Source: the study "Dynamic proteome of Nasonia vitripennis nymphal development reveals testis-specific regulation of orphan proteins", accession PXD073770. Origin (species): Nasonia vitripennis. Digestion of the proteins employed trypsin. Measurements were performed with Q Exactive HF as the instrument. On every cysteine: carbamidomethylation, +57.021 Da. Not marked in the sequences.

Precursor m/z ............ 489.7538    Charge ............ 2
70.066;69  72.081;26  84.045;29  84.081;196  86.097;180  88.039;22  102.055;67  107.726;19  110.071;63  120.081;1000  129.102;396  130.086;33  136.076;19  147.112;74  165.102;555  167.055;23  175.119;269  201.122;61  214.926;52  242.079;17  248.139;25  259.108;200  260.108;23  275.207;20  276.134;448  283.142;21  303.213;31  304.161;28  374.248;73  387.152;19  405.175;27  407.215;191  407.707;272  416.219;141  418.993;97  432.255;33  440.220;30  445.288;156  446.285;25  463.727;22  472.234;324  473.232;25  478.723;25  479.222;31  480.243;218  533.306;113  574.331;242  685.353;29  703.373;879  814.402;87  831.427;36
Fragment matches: 84.045 imm. E-H2O | 84.081 imm. K-NH3 | 102.055 imm. E | 120.081 imm. F | 175.119 y1 | 248.139 a2 | 259.108 b2-NH3 | 276.134 b2 | 303.213 y2 | 374.248 y3 | 387.152 int QEE | 405.175 b3 | 407.215 y7-H2O^2+ | 407.707 y7-NH3^2+ | 416.219 y7^2+ | 445.288 y4 | 574.331 y5 | 685.353 y6-H2O | 703.373 y6 | 814.402 y7-NH3 | 831.427 y7
Suggested sequence: FQEEAAKR
Conf.: secure, 99%
Modified residues: none | Calculated mass: 977.4930 Da | Matched intensity: 63% | Cleavages seen: 7 of 7 | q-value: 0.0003 | Precursor neutral mass: 977.493 Da | Residues the ladder does not order: none